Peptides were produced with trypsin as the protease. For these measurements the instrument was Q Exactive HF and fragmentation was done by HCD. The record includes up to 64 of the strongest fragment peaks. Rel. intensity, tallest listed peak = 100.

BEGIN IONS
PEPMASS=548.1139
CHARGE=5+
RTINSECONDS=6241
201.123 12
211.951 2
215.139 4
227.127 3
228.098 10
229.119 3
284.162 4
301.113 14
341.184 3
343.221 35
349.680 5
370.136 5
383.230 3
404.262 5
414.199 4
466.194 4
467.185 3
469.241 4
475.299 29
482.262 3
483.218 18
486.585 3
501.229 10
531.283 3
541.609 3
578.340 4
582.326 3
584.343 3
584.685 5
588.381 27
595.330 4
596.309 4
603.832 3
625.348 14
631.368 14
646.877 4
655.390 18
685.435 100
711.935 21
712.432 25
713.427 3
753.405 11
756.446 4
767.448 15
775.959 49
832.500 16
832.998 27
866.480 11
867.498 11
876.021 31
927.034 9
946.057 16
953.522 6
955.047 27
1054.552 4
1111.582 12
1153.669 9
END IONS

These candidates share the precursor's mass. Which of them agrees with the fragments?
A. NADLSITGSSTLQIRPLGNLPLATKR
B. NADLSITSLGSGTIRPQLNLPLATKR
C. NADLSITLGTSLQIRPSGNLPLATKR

C, peptide NADLSITLGTSLQIRPSGNLPLATKR.

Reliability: 99%
Fragment matches: 201.12 (LS internal), 215.14 (IT internal), 229.12 (DL internal), 301.11 (b3), 343.22 (y6^2), 383.23 (PLAT internal), 404.26 (y3), 414.20 (b4), 469.24 (PSGNL internal), 475.30 (y4), 483.22 (b5-H2O), 501.23 (b5), 584.34 (y16^3), 588.38 (y5), 596.31 (b6-H2O), 646.88 (y12-NH3^2), 655.39 (y12^2), 685.44 (y6), 711.94 (y13^2), 712.43 (y13^2 13C), 767.45 (y14-NH3^2), 775.96 (y14^2), 832.50 (y15^2), 833.00 (y15^2 13C), 867.50 (y16-NH3^2), 876.02 (y16^2), 946.06 (y18-H2O^2), 955.05 (y18^2), 1153.67 (y11)